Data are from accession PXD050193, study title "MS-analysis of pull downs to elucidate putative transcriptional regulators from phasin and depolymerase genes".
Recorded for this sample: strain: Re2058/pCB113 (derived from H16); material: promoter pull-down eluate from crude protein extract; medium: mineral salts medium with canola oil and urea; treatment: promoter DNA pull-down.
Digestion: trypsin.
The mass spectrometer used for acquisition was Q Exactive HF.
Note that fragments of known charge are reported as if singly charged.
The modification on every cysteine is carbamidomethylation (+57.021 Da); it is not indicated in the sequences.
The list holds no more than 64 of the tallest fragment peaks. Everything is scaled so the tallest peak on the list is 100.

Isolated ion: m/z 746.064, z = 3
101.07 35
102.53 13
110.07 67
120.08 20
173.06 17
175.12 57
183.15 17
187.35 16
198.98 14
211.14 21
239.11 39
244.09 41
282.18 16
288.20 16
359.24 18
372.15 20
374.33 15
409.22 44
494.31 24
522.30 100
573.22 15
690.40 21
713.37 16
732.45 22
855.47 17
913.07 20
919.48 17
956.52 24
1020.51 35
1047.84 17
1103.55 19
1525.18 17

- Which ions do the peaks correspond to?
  {"y_1": 175.12, "y_2": 288.20, "y_3": 359.24, "y_6": 690.40, "y_8": 919.48, "y_9": 1020.51, "b_2": 239.11, "b_4": 409.22, "b_5": 522.30, "b_7": 732.45, "y_8-CH4SO": 855.47, "y_9-CH4SO": 956.52, "a_5": 494.31, "internal-GD": 173.06, "internal-IP-CO": 183.15, "internal-IP": 211.14, "internal-DQ": 244.09, "internal-PIA": 282.18, "internal-AGDQ": 372.15, "immonium Q": 101.07, "immonium H": 110.07}

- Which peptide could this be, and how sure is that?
  HTAVIPIAGDQITNDIAM(+15.99)ALR
Confidence: confident, 99%